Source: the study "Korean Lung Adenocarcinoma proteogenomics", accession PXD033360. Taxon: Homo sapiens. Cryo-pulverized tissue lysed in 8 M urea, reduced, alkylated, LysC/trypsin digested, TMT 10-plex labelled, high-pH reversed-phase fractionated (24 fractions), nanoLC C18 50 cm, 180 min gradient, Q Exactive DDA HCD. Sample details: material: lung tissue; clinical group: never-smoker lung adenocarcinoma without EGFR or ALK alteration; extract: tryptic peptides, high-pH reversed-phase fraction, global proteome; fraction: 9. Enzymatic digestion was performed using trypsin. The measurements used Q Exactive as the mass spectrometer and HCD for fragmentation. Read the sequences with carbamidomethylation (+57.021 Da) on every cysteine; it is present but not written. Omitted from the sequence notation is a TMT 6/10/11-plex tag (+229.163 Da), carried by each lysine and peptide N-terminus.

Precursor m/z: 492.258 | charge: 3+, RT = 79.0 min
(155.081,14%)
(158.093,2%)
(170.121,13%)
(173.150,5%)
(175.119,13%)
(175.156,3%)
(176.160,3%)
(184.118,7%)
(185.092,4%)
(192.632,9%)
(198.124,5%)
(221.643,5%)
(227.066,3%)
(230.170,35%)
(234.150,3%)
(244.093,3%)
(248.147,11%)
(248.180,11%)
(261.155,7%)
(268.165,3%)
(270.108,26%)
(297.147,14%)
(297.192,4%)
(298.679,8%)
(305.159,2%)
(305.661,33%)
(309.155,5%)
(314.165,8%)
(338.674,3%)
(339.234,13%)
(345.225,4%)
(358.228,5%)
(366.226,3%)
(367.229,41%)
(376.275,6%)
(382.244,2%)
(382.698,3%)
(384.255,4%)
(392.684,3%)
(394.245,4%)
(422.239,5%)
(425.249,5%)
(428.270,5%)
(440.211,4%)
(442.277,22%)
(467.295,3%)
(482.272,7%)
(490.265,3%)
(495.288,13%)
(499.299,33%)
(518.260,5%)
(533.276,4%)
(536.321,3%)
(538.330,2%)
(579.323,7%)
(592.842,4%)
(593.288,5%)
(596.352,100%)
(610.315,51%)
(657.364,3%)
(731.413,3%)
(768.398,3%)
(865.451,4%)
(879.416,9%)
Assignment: HQDPGDPGPGIR
Probability: 99%
Lower-ranked matches: n/a
Elemental formula: C60[13C]4H100N19[15N]O20
Intensity explained: 79%
Measured neutral mass: 1473.752 Da
Residues whose order the peaks leave open: G10-I11
Peak annotations:
(155.081,14%) (internal PG)
(158.093,2%) (y(1)-NH3)
(170.121,13%) (unassigned)
(173.150,5%) (unassigned)
(175.119,13%) (y(1))
(175.156,3%) (unassigned)
(176.160,3%) (unassigned)
(184.118,7%) (b(1)++)
(185.092,4%) (unassigned)
(192.632,9%) (unassigned)
(198.124,5%) (unassigned)
(221.643,5%) (y(4)++)
(227.066,3%) (unassigned)
(230.170,35%) (tag ion)
(234.150,3%) (unassigned)
(244.093,3%) (internal QD)
(248.147,11%) (b(2)++)
(248.180,11%) (unassigned)
(261.155,7%) (unassigned)
(268.165,3%) (internal PGI)
(270.108,26%) (internal DPG)
(297.147,14%) (b(3)-NH3++)
(297.192,4%) (unassigned)
(298.679,8%) (y(6)++)
(305.159,2%) (unassigned)
(305.661,33%) (b(3)++)
(309.155,5%) (internal PGPG)
(314.165,8%) (unassigned)
(338.674,3%) (unassigned)
(339.234,13%) (a(1))
(345.225,4%) (y(3))
(358.228,5%) (unassigned)
(366.226,3%) (unassigned)
(367.229,41%) (b(1))
(376.275,6%) (unassigned)
(382.244,2%) (unassigned)
(382.698,3%) (b(5)++)
(384.255,4%) (unassigned)
(392.684,3%) (unassigned)
(394.245,4%) (unassigned)
(422.239,5%) (internal PGPGI)
(425.249,5%) (y(4)-NH3)
(428.270,5%) (unassigned)
(440.211,4%) (b(6)++)
(442.277,22%) (y(4))
(467.295,3%) (a(2))
(482.272,7%) (y(5)-NH3)
(490.265,3%) (unassigned)
(495.288,13%) (b(2))
(499.299,33%) (y(5))
(518.260,5%) (unassigned)
(533.276,4%) (unassigned)
(536.321,3%) (unassigned)
(538.330,2%) (unassigned)
(579.323,7%) (y(6)-NH3)
(592.842,4%) (unassigned)
(593.288,5%) (b(3)-NH3)
(596.352,100%) (y(6))
(610.315,51%) (b(3))
(657.364,3%) (unassigned)
(731.413,3%) (unassigned)
(768.398,3%) (y(8))
(865.451,4%) (y(9))
(879.416,9%) (b(6))